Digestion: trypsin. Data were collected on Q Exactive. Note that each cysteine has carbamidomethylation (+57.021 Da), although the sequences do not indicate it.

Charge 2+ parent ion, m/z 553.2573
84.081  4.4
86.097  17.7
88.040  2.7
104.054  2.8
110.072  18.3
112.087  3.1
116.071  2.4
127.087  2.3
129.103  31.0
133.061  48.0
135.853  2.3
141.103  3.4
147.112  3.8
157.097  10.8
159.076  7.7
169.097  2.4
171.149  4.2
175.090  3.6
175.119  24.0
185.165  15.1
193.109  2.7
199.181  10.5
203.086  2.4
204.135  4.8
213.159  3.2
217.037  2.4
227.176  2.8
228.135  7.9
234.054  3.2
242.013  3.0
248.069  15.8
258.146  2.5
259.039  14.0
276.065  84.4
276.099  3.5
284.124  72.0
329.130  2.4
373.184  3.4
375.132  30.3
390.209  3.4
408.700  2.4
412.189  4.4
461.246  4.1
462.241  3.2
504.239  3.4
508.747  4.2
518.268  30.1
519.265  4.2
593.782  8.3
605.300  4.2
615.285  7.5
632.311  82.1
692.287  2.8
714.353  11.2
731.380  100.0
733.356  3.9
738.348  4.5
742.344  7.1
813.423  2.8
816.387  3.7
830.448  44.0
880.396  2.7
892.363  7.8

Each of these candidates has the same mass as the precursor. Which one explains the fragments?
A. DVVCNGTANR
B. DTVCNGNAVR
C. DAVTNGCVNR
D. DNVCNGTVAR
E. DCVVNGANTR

E, sequence DCVVNGANTR. The counts of b and y ions that match are 4 for A, 1 for B, 1 for C, 1 for D and 9 for E.

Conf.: almost certain
Assignments: 175.119 y_1; 390.209 y_3; 461.246 y_4; 518.268 y_5; 632.311 y_6; 731.380 y_7; 830.448 y_8; 276.065 b_2; 375.132 b_3; 373.184 y_3-NH3; 615.285 y_6-NH3; 714.353 y_7-NH3; 813.423 y_8-NH3; 88.040 a_1; 248.069 a_2; 112.087 immonium R-NH3